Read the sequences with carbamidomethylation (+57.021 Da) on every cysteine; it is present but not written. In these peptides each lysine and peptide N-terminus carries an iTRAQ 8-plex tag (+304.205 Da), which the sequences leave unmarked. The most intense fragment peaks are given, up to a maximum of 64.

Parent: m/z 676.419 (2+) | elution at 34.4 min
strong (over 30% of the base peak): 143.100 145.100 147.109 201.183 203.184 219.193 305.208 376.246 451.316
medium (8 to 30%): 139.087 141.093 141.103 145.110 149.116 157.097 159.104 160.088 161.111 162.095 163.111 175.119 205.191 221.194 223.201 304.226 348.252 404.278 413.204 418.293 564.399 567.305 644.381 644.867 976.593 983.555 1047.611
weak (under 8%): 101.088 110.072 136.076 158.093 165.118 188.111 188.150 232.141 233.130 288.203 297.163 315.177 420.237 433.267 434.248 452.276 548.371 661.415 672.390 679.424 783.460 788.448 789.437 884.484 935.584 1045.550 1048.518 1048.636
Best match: APSLDIK
Estimated probability: 95%
Next best: n/a
Modifications: only the fixed ones; Elemental formula: C47[13C]14H106N14[15N]2O17; Intensity explained: 22%; Bond coverage: 4 of 6; Protein match: Neuroblast differentiation-associated protein AHNAK (AHNAK, Q09666); Protein's organism: Homo sapiens; Observed mass: 1350.823 Da; Stretches of unproven order: P2-L4
Fragment ions:
451.316 → y(1)
564.399 → y(2)
679.424 → y(3)
976.593 → y(6)
376.246 → b(1)
788.448 → b(5)
661.415 → y(3)-H2O
348.252 → a(1)
305.208 → cleaved tag

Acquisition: The material is from Homo sapiens. Conditions of this sample: material: uterosacral ligament connective tissue. Protease used: trypsin. Which instrument? Q Exactive.